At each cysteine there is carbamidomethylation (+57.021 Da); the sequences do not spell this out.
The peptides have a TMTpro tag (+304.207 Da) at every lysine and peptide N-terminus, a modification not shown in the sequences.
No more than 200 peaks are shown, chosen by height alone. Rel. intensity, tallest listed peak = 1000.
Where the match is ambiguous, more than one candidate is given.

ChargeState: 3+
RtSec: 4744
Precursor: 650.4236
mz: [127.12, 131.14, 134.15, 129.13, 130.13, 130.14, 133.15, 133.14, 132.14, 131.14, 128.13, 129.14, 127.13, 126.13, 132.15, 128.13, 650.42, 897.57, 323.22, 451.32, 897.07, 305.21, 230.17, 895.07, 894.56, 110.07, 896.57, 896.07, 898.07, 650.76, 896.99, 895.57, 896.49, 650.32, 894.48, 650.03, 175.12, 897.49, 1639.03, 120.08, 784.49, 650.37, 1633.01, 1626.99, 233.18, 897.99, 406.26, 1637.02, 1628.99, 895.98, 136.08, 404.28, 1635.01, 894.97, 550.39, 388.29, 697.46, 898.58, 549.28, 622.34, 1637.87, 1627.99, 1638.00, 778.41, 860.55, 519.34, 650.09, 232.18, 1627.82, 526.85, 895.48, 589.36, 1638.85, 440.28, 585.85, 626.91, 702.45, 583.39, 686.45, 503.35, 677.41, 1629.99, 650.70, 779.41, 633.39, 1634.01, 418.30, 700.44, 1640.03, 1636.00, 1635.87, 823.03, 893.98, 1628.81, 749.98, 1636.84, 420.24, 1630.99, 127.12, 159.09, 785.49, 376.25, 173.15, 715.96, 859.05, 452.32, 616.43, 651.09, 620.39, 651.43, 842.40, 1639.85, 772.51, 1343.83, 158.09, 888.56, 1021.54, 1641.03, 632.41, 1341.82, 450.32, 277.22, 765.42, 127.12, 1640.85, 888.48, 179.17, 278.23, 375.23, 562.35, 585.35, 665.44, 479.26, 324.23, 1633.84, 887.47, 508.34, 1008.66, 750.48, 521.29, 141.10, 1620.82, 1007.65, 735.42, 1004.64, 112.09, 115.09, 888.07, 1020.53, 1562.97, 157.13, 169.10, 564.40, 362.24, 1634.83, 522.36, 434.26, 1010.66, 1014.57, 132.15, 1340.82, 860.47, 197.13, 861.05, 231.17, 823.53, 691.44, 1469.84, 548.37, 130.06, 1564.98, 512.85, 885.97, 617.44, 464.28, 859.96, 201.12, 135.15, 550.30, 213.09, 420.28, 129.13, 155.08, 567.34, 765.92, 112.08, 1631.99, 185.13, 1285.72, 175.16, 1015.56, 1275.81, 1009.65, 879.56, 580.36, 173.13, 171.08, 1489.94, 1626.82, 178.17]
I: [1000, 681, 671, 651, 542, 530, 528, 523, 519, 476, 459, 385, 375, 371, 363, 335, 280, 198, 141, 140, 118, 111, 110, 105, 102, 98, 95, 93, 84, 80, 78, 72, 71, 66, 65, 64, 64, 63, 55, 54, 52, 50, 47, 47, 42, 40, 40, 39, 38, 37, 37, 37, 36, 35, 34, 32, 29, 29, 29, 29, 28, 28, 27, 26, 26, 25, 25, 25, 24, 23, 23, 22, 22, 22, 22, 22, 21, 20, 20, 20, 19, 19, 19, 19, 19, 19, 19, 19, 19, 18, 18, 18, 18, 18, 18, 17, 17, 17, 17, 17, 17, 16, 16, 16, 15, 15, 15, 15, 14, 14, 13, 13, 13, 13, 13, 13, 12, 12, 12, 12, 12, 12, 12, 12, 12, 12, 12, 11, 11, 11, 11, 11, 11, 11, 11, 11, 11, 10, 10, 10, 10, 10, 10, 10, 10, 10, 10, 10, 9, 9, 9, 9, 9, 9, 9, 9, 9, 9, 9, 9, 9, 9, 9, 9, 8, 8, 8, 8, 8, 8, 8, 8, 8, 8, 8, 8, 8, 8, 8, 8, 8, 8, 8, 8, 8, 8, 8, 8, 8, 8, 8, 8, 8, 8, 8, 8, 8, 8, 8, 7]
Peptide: TITKLSFVK
Confidence: 99%
PTMs: only the fixed ones | Formula: C73[13C]21H160N14[15N]6O22 | Calculated mass: 1948.2543 Da | Mass error: -2.7 ppm | Protein match: Alpha-2-macroglobulin (A2M, P01023) | Organism: Homo sapiens | Neutral mass: 1948.249 Da | Residues whose order the peaks leave open: none
Annotated peaks: 451.32 [y1], 550.39 [y2], 697.46 [y3], 784.49 [y4], 897.57 [y5], 665.44 [y6++], 715.96 [y7++], 772.51 [y8++], 406.26 [b1], 519.34 [b2], 620.39 [b3], 526.85 [b4++], 583.39 [b5++], 626.91 [b6++], 700.44 [b7++], 749.98 [b8++], 879.56 [y5-H2O], 440.28 [y5-H2O++], 691.44 [b7-H2O++], 650.42 [precursor+++], 120.08 [immonium F], 305.21 [cleaved tag], 126.13 [reporter], 127.12 [reporter], 127.12 [reporter], 127.13 [reporter], 128.13 [reporter], 128.13 [reporter], 129.13 [reporter], 129.13 [reporter], 129.14 [reporter], 130.13 [reporter], 130.14 [reporter], 131.14 [reporter], 131.14 [reporter], 132.14 [reporter], 132.15 [reporter], 132.15 [reporter], 133.14 [reporter], 133.15 [reporter], 134.15 [reporter], 135.15 [reporter], 452.32 [y1 M+1], 650.76 [precursor+++ M+1], 651.09 [precursor+++ M+2], 750.48 [b8++ M+1], 785.49 [y4 M+1], 898.58 [y5 M+1]

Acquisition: Taxonomy: Homo sapiens. Cleavage enzyme: trypsin. Spectra from Orbitrap Exploris 480, fragmentation method HCD.